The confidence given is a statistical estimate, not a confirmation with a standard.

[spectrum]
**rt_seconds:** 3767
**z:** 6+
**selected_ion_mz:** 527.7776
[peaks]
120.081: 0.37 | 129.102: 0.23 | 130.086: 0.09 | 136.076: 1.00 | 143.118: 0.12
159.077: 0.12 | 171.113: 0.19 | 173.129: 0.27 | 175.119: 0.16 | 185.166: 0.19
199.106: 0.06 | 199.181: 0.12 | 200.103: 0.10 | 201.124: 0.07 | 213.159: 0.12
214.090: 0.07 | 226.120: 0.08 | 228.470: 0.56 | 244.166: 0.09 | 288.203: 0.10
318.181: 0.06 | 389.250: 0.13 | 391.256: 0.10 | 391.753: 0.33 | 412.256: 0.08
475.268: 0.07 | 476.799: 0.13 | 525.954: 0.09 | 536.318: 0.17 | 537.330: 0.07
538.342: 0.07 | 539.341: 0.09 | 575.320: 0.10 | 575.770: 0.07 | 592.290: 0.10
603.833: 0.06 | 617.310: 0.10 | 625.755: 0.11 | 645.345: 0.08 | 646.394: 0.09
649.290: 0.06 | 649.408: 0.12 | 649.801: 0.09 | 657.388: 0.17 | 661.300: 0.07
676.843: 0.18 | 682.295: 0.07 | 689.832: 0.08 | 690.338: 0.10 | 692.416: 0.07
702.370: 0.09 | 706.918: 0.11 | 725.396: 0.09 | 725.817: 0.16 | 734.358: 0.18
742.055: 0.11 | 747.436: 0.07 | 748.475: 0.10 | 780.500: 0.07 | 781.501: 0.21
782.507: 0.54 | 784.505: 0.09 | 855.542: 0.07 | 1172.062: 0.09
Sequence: VLAQYYTVTDEHHRSEEELLVIFNKK (confidence 0.90)
Theoretical neutral mass: 3160.6193 Da
Precursor error: +0.8 ppm
Bonds covered: 8 of 25
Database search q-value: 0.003
Source protein: Cell growth-regulating nucleolar protein (LYAR, Q9NX58)
Residues: 336-361
Protein's organism: Homo sapiens
Precursor neutral mass: 3160.622 Da
Order not shown by the fragments: V1-L2, A3-Q4, Y6-V8, T9-L20, N24-K26
Marked peaks: 120.08 [imm F]; 129.10 [y(1)-18]; 130.09 [y(1)-17]; 136.08 [imm Y]; 185.17 [a(2)]; 213.16 [b(2)]; 389.25 [y(3)]; 412.26 [b(4)]; 536.32 [y(4)]; 575.32 [b(5)]; 649.41 [y(5)]; 742.06 [y(18)^3]; 748.48 [y(6)]

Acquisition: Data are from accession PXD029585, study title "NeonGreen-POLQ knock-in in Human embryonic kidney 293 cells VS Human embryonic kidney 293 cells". Species sampled: Homo sapiens. Sample details: strain: HEK-293T; material: nuclear extract; extract: mNeonGreen-Trap immunoprecipitation. The proteins were cleaved with trypsin. Fragmentation: HCD; instrument: Orbitrap Exploris 480.